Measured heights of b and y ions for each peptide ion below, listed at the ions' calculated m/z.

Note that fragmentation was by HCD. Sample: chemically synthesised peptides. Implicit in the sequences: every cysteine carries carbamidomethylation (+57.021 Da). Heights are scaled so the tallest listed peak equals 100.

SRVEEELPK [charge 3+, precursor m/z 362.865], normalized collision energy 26
147.113/24 = y1+
179.128/2 = y3++
236.629/4 = b4++
244.140/42 = b2+
244.166/100 = y2+
301.151/1 = b5++
343.209/33 = b3+
357.250/24 = y3+
472.251/44 = b4+
486.292/16 = y4+
500.277/1 = y8++
601.294/24 = b5+
615.335/12 = y5+
730.337/29 = b6+
843.421/1 = b7+

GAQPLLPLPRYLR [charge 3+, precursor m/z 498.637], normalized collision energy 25
129.066/5 = b2+
257.124/5 = b3+
457.782/10 = y7++
514.324/3 = y8++
570.866/4 = y9++
619.393/100 = y10++
683.422/3 = y11++

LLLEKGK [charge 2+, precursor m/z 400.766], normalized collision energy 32
147.113/74 = y1+
204.134/100 = y2+
227.175/34 = b2+
287.682/80 = y5++
327.713/5 = b6++
332.229/52 = y3+
340.259/10 = b3+
344.224/31 = y6++
461.272/35 = y4+
469.302/7 = b4+
574.356/100 = y5+
597.397/10 = b5+
687.440/40 = y6+

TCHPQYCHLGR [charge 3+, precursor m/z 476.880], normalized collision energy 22
232.140/4 = y2+
241.645/3 = y4++
262.086/18 = b2+
321.661/3 = y5++
345.224/7 = y3+
394.163/1 = b6++
399.145/23 = b3+
403.192/3 = y6++
467.222/1 = y7++
474.179/2 = b7++
482.283/9 = y4+
515.748/100 = y8++
542.708/8 = b8++
584.277/82 = y9++
599.250/3 = b9++
624.256/2 = b5+
642.314/3 = y5+
664.293/7 = y10++
787.319/2 = b6+
805.377/5 = y6+
933.436/1 = y7+
947.350/1 = b7+

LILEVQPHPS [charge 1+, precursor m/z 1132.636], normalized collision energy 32
203.103/22 = y2+
227.175/26 = b2+
340.162/17 = y3+
340.259/14 = b3+
437.214/100 = y4+
469.302/43 = b4+
565.273/13 = y5+
568.370/25 = b5+
664.341/14 = y6+
696.429/23 = b6+
793.482/6 = b7+
906.468/8 = y8+
930.541/49 = b8+

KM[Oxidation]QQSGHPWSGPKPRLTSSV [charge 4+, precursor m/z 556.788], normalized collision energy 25
407.187/100 = b7++
471.261/50 = y13+++
703.022/100 = b19+++
706.388/100 = y13++

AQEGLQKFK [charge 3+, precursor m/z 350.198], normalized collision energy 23
147.113/36 = y1+
200.103/43 = b2+
294.181/43 = y2+
332.213/11 = y5++
360.724/57 = y6++
386.167/7 = b4+
422.276/43 = y3+
425.245/100 = y7++
489.274/54 = y8++
499.251/4 = b5+
550.335/39 = y4+
663.419/7 = y5+
720.440/25 = y6+

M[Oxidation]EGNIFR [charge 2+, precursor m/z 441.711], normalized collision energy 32
175.119/71 = y1+
277.085/11 = b2+
322.187/61 = y2+
334.107/4 = b3+
435.271/21 = y3+
448.150/2 = b4+
549.314/24 = y4+
606.336/100 = y5+
735.378/33 = y6+

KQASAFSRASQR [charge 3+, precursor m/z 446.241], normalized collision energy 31
175.119/6 = y1+
257.161/2 = b2+
352.694/1 = y6++
390.210/1 = y3+
426.228/3 = y7++
461.247/2 = y4+
461.746/3 = y8++
505.262/14 = y9++
540.781/85 = y10++
604.810/100 = y11++

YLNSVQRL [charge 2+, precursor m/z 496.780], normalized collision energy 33
132.102/12 = y1+
277.155/15 = b2+
288.203/3 = y2+
391.198/3 = b3+
416.262/11 = y3+
515.330/9 = y4+
602.362/24 = y5+
716.405/100 = y6+
829.489/14 = y7+

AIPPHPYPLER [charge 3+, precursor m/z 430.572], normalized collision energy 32
175.119/16 = y1+
185.128/13 = b2+
257.653/9 = y4++
304.162/2 = y2+
387.711/8 = y6++
417.246/5 = y3+
456.240/33 = y7++
504.767/10 = y8++
514.298/49 = y4+
553.293/48 = y9++
677.362/10 = y5+
774.414/100 = y6+
776.409/3 = b7+
911.473/14 = y7+
1008.526/6 = y8+

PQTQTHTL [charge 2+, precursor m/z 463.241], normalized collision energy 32
132.102/10 = y1+
226.119/100 = b2+
233.150/45 = y2+
327.166/16 = b3+
347.169/47 = b6++
370.208/42 = y3+
397.693/40 = b7++
455.225/18 = b4+
471.256/23 = y4+
556.273/18 = b5+
599.315/10 = y5+
693.331/13 = b6+
700.362/70 = y6+
794.379/16 = b7+
828.421/28 = y7+

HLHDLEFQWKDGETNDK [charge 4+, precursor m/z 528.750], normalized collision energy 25
147.113/7 = y1+
194.608/14 = b3++
252.122/57 = b4++
308.664/50 = b5++
373.185/79 = b6++
446.719/14 = b7++
456.546/21 = y11+++
477.230/14 = y4+
483.902/14 = b11+++
503.236/50 = b4+
510.749/29 = b8++
546.751/43 = y9++
603.788/14 = b9++
610.781/21 = y10++
616.320/14 = b5+
658.978/14 = y16+++
663.294/21 = y6+
684.315/100 = y11++
745.363/21 = b6+
748.836/79 = y12++
778.321/43 = y7+
805.378/21 = y13++
862.892/14 = y14++
906.416/7 = y8+
1020.490/7 = b8+